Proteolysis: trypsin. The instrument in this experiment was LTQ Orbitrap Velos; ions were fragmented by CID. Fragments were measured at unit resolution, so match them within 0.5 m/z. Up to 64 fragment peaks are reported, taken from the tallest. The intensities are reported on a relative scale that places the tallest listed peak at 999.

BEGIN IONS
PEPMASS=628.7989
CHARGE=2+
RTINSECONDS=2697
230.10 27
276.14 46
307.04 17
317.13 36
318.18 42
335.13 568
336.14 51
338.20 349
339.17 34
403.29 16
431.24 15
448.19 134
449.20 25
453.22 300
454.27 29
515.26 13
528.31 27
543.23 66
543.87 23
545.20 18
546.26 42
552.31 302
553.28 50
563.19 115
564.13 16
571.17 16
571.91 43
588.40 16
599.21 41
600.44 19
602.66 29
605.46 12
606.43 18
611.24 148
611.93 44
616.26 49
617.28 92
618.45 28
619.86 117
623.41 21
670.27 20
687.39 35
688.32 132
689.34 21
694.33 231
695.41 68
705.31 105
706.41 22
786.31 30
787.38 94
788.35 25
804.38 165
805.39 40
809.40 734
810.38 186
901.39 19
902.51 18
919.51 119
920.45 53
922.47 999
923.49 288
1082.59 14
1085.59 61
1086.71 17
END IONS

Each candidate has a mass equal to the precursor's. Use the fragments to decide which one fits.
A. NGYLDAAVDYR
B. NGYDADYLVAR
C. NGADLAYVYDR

A fits best. Matched b and y ions per candidate: 17 for A, 6 for B and 9 for C.

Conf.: secure, 99%
Peak identities: 317.13 is b3-H2O, 318.18 is b3-NH3, 335.13 is b3, 338.20 is y2, 431.24 is b4-NH3, 448.19 is b4, 449.20 is b4 isotope, 453.22 is y3, 454.27 is y3 isotope, 543.23 is y9++, 545.20 is b5-H2O, 546.26 is b5-NH3, 552.31 is y4, 553.28 is y4 isotope, 563.19 is b5, 564.13 is b5 isotope, 571.91 is y10++, 616.26 is b6-H2O, 617.28 is b6-NH3, 618.45 is b6-NH3 isotope, 619.86 is parent-H2O++, 623.41 is y5, 687.39 is b7-H2O, 688.32 is b7-NH3, 689.34 is b7-NH3 isotope, 694.33 is y6, 695.41 is y6 isotope, 705.31 is b7, 706.41 is b7 isotope, 786.31 is b8-H2O, 787.38 is b8-NH3, 788.35 is b8-NH3 isotope, 804.38 is b8, 805.39 is b8 isotope, 809.40 is y7, 810.38 is y7 isotope, 901.39 is b9-H2O, 919.51 is b9, 920.45 is b9 isotope, 922.47 is y8, 923.49 is y8 isotope, 1085.59 is y9, 1086.71 is y9 isotope